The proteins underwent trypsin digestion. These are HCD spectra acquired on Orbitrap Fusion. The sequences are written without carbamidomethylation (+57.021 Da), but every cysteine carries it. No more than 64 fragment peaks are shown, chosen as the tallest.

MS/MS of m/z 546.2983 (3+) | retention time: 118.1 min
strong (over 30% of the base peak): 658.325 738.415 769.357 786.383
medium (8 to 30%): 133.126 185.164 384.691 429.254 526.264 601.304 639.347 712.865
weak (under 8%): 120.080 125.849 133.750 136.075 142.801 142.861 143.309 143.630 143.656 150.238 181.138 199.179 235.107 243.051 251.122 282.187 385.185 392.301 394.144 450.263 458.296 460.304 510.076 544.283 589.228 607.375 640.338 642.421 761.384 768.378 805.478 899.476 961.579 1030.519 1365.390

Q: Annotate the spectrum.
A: y1 (181.138), y2 (282.187), y3 (429.254), y4 (544.283), y5 (601.304), y6 (658.325), y7 (786.383), y8 (899.476), y12^2+ (712.865), b4 (460.304), b5 (607.375), b6 (738.415), y7-H2O (768.378), y7-NH3 (769.357), y7-H2O^2+ (384.691), y7-NH3^2+ (385.185), a2 (185.164), internal-DFM (394.144), internal-K(+4)DFM (526.264), imm(F) (120.080)

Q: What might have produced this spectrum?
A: VIK(+4)DFMIQGGDFTR(+6) [99%]

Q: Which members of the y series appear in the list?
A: y1, y2, y3, y4, y5, y6, y7, y8 and y12.

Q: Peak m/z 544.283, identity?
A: The ion y4 gives the peak at m/z 544.283; it corresponds to the last 4 residues (DFTR), charge 1+.

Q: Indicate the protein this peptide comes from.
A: Peptidyl-prolyl cis-trans isomerase B (PPIB, P23284), residues 96 to 109.